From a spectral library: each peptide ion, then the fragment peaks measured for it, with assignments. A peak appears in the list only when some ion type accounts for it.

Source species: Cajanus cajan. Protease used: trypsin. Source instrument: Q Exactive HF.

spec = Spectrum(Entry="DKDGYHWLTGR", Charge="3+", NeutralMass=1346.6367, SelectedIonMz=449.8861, mzs=[136.076, 158.092, 159.091, 175.119, 187.144, 215.114, 215.139, 226.119, 227.103, 232.141, 244.130, 296.150, 301.129, 308.167, 316.162, 324.145, 333.188, 358.150, 385.208, 446.272, 473.178, 495.251, 552.764, 615.325, 632.351, 688.305, 698.292, 716.297, 769.410], intensities=[27, 12, 51, 23, 8, 8, 5, 15, 2, 6, 2, 8, 2, 7, 9, 6, 34, 5, 26, 78, 9, 6, 15, 3, 100, 6, 6, 13, 18], ann=["Imm-Y", "y1-17", "Imm-W", "y1", "int LT-28", "y2-17", "int LT", "b2-18", "b2-17", "y2", "b2", "int HW-28", "int YH", "y5-17^2", "y3-17", "int HW", "y3", "int GYH", "y6^2", "y4", "int DGYH", "y8^2", "y9^2", "y5-17", "y5", "a6", "b6-18", "b6", "y6"])
Est. probability: 0.99

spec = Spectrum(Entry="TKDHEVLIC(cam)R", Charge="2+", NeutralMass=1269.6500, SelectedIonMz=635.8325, mzs=[175.119, 230.150, 253.093, 318.123, 335.149, 345.178, 382.136, 448.235, 463.747, 481.205, 521.261, 561.316, 585.310, 611.280, 626.827, 660.386, 771.418, 789.429, 926.488, 1041.515], intensities=[31, 7, 29, 12, 13, 15, 11, 26, 48, 11, 27, 61, 12, 9, 9, 100, 9, 93, 82, 98], ann=["y1", "b2", "int DH", "y2-17", "y2", "b3", "int DHE", "y3", "y7^2", "int DHEV", "y8^2", "y4", "y9^2", "b5", "prec-18^2", "y5", "y6-18", "y6", "y7", "y8"])
Est. probability: 0.99